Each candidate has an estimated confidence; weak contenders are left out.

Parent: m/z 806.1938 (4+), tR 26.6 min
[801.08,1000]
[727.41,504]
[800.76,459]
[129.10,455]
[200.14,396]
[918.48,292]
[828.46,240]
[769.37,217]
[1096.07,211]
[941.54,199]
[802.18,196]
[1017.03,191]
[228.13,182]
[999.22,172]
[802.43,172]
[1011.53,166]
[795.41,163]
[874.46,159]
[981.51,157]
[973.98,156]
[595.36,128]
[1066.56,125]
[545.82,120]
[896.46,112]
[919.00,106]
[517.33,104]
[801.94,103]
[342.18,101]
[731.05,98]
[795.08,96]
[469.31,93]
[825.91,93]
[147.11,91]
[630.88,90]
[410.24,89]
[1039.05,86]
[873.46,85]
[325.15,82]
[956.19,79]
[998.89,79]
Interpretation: NLKIVHEQKVAGLGNEGYAMKLTPGGVELR (90%)
Error: +2.2 ppm
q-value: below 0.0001
From protein: beta-N-acetylhexosaminidase (Amuc_1032, B2UQX3)
Position in protein: 40-69
Organism: Akkermansia muciniphila
Precursor neutral mass: 3220.746 Da
Order taken from the database: N1-L2, K3-I4, V5-K9, G12-L13, G14-K21, P24-R30
Fragment annotation:
200.14 a2
228.13 b2
342.18 int. GLGN
469.31 b4
545.82 b9 2+
595.36 b10 2+
630.88 b11 2+
727.41 y7
801.94 parent-NH3 4+
828.46 y8
896.46 y17 2+
918.48 y26 3+
941.54 y9
981.51 y19 2+
1017.03 y20 2+
1066.56 y21 2+

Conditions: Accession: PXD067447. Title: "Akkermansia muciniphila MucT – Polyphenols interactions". Sampled organism(s): Akkermansia muciniphila ATCC BAA-835. The sample: strain: MucT (ATCC BAA-835); material: cells; medium: basal medium; treatment: vehicle control; time: 21 h. The digesting enzyme was trypsin. MS instrument: Orbitrap Exploris 480 | fragmentation: HCD.